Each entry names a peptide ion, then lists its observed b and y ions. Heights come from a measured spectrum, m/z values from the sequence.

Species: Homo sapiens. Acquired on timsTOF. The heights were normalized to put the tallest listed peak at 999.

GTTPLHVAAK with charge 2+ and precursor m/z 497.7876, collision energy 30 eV
289.187 228 y3
388.255 460 y4
525.314 535 y5
607.320 385 b6
638.398 205 y6
706.388 259 b7
735.451 999 y7
777.425 44 b8
836.499 160 y8
848.462 177 b9

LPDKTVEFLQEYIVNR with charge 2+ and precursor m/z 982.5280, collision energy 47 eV
388.230 411 y3
454.266 596 b4
555.314 395 b5
654.382 697 b6
664.378 999 y5
783.425 168 b7
793.420 420 y6
921.479 512 y7
1034.563 76 y8
1181.631 353 y9
1300.678 168 b11
1310.674 630 y10

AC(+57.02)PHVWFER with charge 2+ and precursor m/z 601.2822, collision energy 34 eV
232.075 559 b2
451.230 325 y3
466.187 400 b4
565.255 170 b5
637.309 999 y4
736.378 964 y5
751.334 604 b6
873.437 365 y6
970.489 944 y7
1027.445 305 b8

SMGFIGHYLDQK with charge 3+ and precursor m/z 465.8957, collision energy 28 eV
275.171 291 y2
390.198 502 y3
430.717 999 y7++
487.259 417 y8++
503.282 361 y4
666.346 145 y5
803.405 380 y6
860.426 244 y7

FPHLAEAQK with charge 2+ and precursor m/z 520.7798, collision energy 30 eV
245.128 545 b2
346.208 248 y3
475.251 380 y4
495.271 652 b4
546.288 999 y5
566.309 751 b5
659.372 826 y6
695.351 503 b6
766.388 446 b7
796.431 685 y7
893.484 636 y8
894.447 471 b8

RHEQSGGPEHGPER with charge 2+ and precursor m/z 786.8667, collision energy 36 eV
423.210 880 b3
595.295 595 y5
878.411 833 y8
978.439 392 b9
1150.524 999 y11

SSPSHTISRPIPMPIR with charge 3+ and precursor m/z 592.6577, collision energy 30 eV
385.256 450 y3
490.297 196 y8++
533.813 327 y9++
582.312 594 b11++
590.355 503 y10++
613.349 183 y5
630.838 646 b12++
640.879 875 y11++
709.408 986 y12++
752.924 999 y13++
801.427 496 b15++
801.451 542 y14++
823.486 424 y7
1179.703 516 y10

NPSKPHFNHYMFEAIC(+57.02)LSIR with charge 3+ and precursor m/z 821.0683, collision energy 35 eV
299.135 222 b3
427.230 555 b4
611.791 786 b10++
648.350 509 y5
661.342 500 b6
677.311 592 b11++
761.434 564 y6
770.376 426 y12++
808.410 546 b7
815.367 204 b13++
832.471 999 y7
961.514 213 y8
1017.987 527 y16++
1108.582 518 y9
1239.622 194 y10

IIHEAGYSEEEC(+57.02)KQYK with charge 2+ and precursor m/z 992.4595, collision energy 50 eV
310.176 959 y2
364.234 532 b3
438.235 999 y3
493.277 959 b4
564.314 290 b5
566.330 677 y4
621.336 798 b6
784.399 89 b7
871.431 459 b8
984.445 500 y7
1491.642 169 y12
1620.685 709 y13

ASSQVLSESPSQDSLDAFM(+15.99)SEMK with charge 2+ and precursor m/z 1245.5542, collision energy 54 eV
374.167 416 b4
473.235 769 b5
494.228 354 y4
586.320 372 b6
641.263 279 y5
673.352 329 b7
802.394 478 b8
889.426 310 b9
1073.511 174 b11
1087.480 199 y9
1201.570 999 b12
1403.629 223 b14